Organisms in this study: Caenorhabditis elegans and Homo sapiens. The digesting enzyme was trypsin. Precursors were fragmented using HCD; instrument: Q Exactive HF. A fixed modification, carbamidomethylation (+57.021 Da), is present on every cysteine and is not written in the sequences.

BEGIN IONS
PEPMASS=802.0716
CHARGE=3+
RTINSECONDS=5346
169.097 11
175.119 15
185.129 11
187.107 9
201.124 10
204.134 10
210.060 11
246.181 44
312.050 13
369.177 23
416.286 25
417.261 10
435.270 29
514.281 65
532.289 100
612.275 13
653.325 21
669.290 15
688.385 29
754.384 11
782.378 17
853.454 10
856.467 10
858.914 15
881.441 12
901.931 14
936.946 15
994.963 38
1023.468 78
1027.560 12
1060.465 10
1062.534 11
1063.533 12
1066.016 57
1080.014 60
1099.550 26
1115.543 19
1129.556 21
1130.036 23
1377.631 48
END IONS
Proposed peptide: IFRN[Deamidated]GVPAQDYDGPRDADGIVK
Conf.: confident
Could also be: none found
Precursor error: +4.6 ppm | Matched intensity: 70% | Bond coverage: 11 of 21 | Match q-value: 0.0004 | From protein: Protein disulfide-isomerase (pdi-3, G5ED07) | Taxon: Caenorhabditis elegans | Residues whose order the peaks leave open: I1-R3, G5-V6, P7-A8, Q9-D10, Y11-D12, G13-D16, A17-D18
Peaks accounted for: 169.097 (int(PA)), 246.181 (y2), 369.177 (int(N[Deamidated]GVP)), 416.286 (y4), 417.261 (b3), 514.281 (y10^2+), 532.289 (b4), 612.275 (int(PRDADG)), 653.325 (y12^2+), 688.385 (b6), 856.467 (b8), 858.914 (y16^2+), 901.931 (b16^2+), 936.946 (y18^2+), 994.963 (b18^2+), 1023.468 (b19^2+), 1027.560 (y10), 1063.533 (y20-H2O^2+), 1080.014 (b20^2+), 1099.550 (b10), 1129.556 (b21^2+), 1377.631 (b12)